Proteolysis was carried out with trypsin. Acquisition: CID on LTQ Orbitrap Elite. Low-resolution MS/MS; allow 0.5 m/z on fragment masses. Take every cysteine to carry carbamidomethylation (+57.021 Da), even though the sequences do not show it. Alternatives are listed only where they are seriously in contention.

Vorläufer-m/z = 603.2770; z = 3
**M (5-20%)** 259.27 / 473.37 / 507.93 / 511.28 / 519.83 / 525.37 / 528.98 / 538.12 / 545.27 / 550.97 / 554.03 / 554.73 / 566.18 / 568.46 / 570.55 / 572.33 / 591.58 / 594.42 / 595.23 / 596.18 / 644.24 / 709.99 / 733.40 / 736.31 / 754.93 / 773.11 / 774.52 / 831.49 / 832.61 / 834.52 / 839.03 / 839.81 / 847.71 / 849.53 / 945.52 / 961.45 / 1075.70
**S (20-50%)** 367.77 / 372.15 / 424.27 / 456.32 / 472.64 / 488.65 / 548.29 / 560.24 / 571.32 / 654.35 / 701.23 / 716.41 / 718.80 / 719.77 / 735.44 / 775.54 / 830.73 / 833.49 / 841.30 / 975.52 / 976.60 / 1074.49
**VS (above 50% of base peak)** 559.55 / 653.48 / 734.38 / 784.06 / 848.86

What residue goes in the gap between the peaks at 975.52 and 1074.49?
The step is 98.97; valine (V) has residue mass 99.07 and matches it.

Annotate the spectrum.
y6 2+	367.77
b3	372.15
b7 2+	424.27
y4	456.32
b9 2+	538.12
y9 2+	545.27
y5	571.32
y5 isotope	572.33
y11 2+	653.48
b6-H2O	701.23
y6-H2O	716.41
y12 2+	718.80
y6	734.38
y6 isotope	735.44
y7	833.49
y7 isotope	834.52
y8	961.45
b8	975.52
b9	1074.49

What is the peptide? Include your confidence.
1. (ac)-AEEMSEKQVYDAHTK: 0.99

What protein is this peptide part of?
Caveolin-1 (CAV1, P33724), residues 33 to 47.

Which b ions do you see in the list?
b3, b7, b8 and b9.

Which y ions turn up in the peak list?
y4, y5, y6, y7, y8, y9, y11 and y12.